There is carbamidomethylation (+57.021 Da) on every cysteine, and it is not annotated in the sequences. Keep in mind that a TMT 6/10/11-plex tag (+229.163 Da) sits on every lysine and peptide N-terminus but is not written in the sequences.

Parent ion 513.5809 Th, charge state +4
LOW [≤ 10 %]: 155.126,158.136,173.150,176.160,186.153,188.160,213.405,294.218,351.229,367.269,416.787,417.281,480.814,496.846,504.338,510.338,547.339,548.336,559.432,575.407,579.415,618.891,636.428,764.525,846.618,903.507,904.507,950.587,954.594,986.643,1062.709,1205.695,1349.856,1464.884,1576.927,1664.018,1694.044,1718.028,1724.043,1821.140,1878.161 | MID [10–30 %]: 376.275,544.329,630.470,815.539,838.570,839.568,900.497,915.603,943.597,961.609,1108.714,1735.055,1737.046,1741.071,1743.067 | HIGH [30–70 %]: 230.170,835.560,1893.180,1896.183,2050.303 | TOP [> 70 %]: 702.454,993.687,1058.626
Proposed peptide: IDPFVRTFLKK, probability 0.90
Modified residues: only the fixed ones
Elemental formula: C90[13C]12H166N19[15N]3O21
Calculated mass: 2050.2912 Da
Bonds covered: 4 of 10
Species: Homo sapiens
Neutral mass: 2050.294 Da
Ions assigned:
993.69	y4
1058.63	b7
230.17	cleaved tag
376.28	y1
1205.70	b8
846.62	y3
367.27	y2++

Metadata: The sample was sourced from Homo sapiens. The sample: material: esophageal biopsy; multiplexed: Barrett's esophagus, paired adjacent normal and non-Barrett's control biopsies. Proteolysis was carried out with trypsin. Acquisition instrument: Q Exactive HF-X. Charge deconvolution was applied to those fragments whose charge was readable.